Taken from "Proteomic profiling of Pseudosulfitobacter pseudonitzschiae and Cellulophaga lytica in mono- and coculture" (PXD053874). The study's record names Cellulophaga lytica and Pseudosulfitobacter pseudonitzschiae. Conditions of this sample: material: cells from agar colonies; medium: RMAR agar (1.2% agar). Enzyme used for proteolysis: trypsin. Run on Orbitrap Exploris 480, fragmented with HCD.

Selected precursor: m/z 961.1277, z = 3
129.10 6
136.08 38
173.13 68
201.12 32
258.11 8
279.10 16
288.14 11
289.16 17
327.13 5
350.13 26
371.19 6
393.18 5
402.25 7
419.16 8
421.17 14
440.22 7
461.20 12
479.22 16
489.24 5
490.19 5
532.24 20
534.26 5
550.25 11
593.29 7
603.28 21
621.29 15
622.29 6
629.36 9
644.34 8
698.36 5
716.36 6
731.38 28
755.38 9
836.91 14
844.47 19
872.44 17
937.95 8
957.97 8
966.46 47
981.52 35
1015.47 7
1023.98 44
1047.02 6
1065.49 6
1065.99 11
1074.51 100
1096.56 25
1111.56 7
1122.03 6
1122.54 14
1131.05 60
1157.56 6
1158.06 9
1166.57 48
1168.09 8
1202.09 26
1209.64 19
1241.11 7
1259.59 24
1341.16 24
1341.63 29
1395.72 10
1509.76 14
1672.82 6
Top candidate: SIYDAALTDGMAYNWLDHLSNQIGGR [99%]
Formula: C126H189N35O41S
Monoisotopic mass: 2880.3501 Da
Error: +3.9 ppm
Share of listed intensity explained: 86%
Protein's organism: Cellulophaga lytica
Identified fragments: {"y_19^2+": 1074.51, "a_2": 173.13, "y_20^2+": 1131.05, "y_21^2+": 1166.57, "y_17^2+": 966.46, "y_18^2+": 1023.98, "immonium Y": 136.08, "y_9": 981.52, "b_2": 201.12, "y_7": 731.38, "int. YDA": 350.13, "y_22^2+": 1202.09, "y_10": 1096.56, "y_23^2+": 1259.59, "b_6-H2O": 603.28, "b_5-H2O": 532.24, "y_11": 1209.64, "y_8": 844.47, "y_15^2+": 872.44, "y_3": 289.16, "b_4": 479.22, "int. YD": 279.10, "b_6": 621.29, "y_13": 1509.76, "y_20-NH3^2+": 1122.54, "int. YDAA": 421.17, "y_14^2+": 836.91, "b_4-H2O": 461.20, "b_5": 550.25, "y_19-NH3^2+": 1065.99, "y_12": 1395.72, "y_21-NH3^2+": 1158.06, "y_13^2+": 755.38, "y_6": 644.34, "int. DAA": 258.11, "y_16^2+": 937.95, "a_6": 593.29, "y_4": 402.25, "y_18-NH3^2+": 1015.47, "int. DAAL": 371.19, "y_19-H2O^2+": 1065.49, "y_14": 1672.82, "y_20-H2O^2+": 1122.03, "b_7-H2O": 716.36, "y_21-H2O^2+": 1157.56, "y_12^2+": 698.36}